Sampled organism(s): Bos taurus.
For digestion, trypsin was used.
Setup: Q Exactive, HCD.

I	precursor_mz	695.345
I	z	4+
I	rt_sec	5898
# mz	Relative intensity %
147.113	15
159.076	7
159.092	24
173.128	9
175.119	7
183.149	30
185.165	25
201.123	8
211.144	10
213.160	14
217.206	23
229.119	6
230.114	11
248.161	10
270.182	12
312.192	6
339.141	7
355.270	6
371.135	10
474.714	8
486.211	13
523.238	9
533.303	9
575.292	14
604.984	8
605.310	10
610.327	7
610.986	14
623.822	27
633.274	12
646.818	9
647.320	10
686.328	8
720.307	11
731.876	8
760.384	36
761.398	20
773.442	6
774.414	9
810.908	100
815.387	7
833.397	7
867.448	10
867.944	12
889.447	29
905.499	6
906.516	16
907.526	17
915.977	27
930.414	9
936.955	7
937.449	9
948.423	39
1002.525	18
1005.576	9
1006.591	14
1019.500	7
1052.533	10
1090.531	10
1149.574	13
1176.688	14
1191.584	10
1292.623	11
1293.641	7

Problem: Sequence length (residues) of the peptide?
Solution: Its length is 25 residues.

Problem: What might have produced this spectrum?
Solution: SNHFFSLDPITGAVTTAEELDRETK (99%)

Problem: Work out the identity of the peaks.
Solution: {"810.908": "y15++", "948.423": "b8+", "760.384": "y14++", "183.149": "int. PI-CO", "915.977": "y17++", "147.113": "y1+", "610.986": "y17+++", "486.211": "b4+", "633.274": "b5+", "867.944": "y16++ iso1", "720.307": "b6+", "230.114": "int. TGA", "1292.623": "y11+", "867.448": "y16++", "647.320": "y11++ iso1", "211.144": "int. PI", "1090.531": "y9+", "248.161": "y2+", "1191.584": "y10+", "523.238": "b9++", "533.303": "y4+", "173.128": "int. SL-CO", "646.818": "y11++", "930.414": "b8-H2O+", "201.123": "int. SL", "474.714": "b8++", "731.876": "y13++", "815.387": "b7-H2O+", "833.397": "b7+", "339.141": "b3+", "1019.500": "y8+", "159.076": "int. TG", "229.119": "int. LD", "312.192": "int. PIT"}

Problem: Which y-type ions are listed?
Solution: y1, y2, y4, y8, y9, y10, y11, y13, y14, y15, y16 and y17.